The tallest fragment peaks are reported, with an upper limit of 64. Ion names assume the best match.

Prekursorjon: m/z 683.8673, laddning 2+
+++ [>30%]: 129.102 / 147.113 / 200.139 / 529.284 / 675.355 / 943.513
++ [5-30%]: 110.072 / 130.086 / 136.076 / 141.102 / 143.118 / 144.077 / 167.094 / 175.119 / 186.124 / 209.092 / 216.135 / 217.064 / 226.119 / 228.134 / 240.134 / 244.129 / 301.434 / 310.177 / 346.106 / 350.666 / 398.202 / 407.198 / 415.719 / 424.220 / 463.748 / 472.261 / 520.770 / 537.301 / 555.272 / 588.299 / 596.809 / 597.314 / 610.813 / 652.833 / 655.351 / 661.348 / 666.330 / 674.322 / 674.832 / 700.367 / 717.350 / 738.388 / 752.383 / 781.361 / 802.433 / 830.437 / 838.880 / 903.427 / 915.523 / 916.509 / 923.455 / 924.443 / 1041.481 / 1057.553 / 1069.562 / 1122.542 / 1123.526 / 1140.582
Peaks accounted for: 147.113 -> y1 +K | 310.177 -> y2 +Y | 424.220 -> y3 +N | 537.301 -> y4 +L | 717.350 -> b6 | 830.437 -> b7 +L | 415.719 -> b7 2+ | 943.513 -> b8 +L | 472.261 -> b8 2+ | 1057.553 -> b9 +N | 529.284 -> b9 2+ | 610.813 -> b10 2+ +Y | 129.102 -> y1-H2O | 130.086 -> y1-NH3 | 407.198 -> y3-NH3 | 350.666 -> b6-NH3 2+ | 463.748 -> b8-NH3 2+ | 520.770 -> b9-NH3 2+ | 802.433 -> a7 | 915.523 -> a8 | 675.355 -> precursor-NH3 2+ | 136.076 -> Imm-Y
Best hit: [Carbamidomethyl]-RGC[Carbamidomethyl]GTKLLNYK (55%); or RGC[Carbamidomethyl]GTK[Carbamidomethyl]LLNYK (20%)
The fragments leave the site open.
Measured neutral mass: 1365.720 Da

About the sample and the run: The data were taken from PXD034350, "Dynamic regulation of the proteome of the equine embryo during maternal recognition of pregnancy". Source species: Equus caballus. Experimental condition: material: embryo (conceptus). Digestion: trypsin. For these measurements the instrument was Q Exactive HF and fragmentation was done by HCD.